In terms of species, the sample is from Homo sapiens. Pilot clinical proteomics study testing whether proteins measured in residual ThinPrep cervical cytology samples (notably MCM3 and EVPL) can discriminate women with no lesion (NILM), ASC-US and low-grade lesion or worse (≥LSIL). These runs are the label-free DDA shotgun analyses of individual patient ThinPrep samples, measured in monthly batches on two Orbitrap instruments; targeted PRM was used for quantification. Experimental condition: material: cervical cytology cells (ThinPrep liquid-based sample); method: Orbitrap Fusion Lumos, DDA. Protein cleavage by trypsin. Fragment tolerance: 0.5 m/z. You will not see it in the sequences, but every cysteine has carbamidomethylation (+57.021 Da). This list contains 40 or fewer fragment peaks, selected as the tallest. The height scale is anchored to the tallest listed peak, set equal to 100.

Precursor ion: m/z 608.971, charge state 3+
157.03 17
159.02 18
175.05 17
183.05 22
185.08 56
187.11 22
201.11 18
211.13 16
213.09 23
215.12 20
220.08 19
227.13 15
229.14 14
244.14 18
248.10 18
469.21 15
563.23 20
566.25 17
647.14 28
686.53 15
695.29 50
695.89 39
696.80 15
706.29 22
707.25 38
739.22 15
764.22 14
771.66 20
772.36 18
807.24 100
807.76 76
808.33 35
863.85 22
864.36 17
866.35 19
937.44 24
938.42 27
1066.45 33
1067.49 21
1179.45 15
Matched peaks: b3++ at 175.05; a2 at 220.08; b2 at 248.10; y7++ at 469.21; y4 at 563.23; y10++ at 647.14; y11-H2O++ at 686.53; y11++ at 695.29; y5 at 706.29; y12++ at 739.22; y6 at 866.35; y7 at 937.44; y8 at 1066.45; y8 isotope at 1067.49; y9 at 1179.45
Candidate: CSTSPLLEACE[+14.0157]FLRK - probable / CSTSPLLEACEFLR[+14.0157]K - unlikely
Modifications: methylation on E11
Elemental formula: C78H129N21O25S2
Calculated mass: 1823.8910 Da
Matched intensity: 32%
Backbone bonds with an ion: 10 of 14
Measured neutral mass: 1823.891 Da